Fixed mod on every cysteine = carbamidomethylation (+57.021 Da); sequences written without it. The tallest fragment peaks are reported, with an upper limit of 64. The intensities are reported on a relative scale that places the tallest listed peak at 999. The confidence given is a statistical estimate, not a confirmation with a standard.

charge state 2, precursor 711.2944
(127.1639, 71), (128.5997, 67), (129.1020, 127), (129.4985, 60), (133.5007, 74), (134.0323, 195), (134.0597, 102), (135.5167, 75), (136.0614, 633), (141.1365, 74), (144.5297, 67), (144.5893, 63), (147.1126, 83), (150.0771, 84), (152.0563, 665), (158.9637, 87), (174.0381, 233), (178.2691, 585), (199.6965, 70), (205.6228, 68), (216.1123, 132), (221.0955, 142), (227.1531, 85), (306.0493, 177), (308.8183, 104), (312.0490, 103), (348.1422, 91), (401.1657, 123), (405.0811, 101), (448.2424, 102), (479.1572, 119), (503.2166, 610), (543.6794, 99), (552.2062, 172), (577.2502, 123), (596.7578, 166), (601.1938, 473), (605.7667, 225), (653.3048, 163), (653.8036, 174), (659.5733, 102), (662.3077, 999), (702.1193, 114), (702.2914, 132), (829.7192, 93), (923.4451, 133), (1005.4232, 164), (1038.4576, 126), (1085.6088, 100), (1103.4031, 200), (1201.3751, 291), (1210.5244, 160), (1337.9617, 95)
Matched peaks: 147.1126 y1, 448.2424 y4, 401.1657 b4, 1103.4031 b9, 552.2062 b9++, 129.1020 y1-H2O, 923.4451 y8-H3PO4, 1038.4576 y9-H3PO4, 577.2502 y10-H3PO4++, 1210.5244 y11-H3PO4, 605.7667 y11-H3PO4++, 479.1572 b8-NH3++, 1005.4232 b9-H3PO4, 503.2166 b9-H3PO4++, 543.6794 b9-NH3++, 662.3077 parent-H3PO4++, 702.2914 parent-H2O++
Candidate peptides:
1. LGDDYS[Phospho]DKETAK (0.98)
Mods: phosphorylation on S6
Formula: C56H89N14O27P
Monoisotopic mass: 1420.5759 Da
Precursor error: -1.2 ppm
Bonds covered: 4 of 11
Neutral mass: 1420.574 Da

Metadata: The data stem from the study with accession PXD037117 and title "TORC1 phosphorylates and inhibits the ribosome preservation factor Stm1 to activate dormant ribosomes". The study covers Saccharomyces cerevisiae and Homo sapiens. Sample conditions: extract: phosphopeptides (Fe(III)-IMAC enrichment). The data come from Orbitrap Fusion Lumos.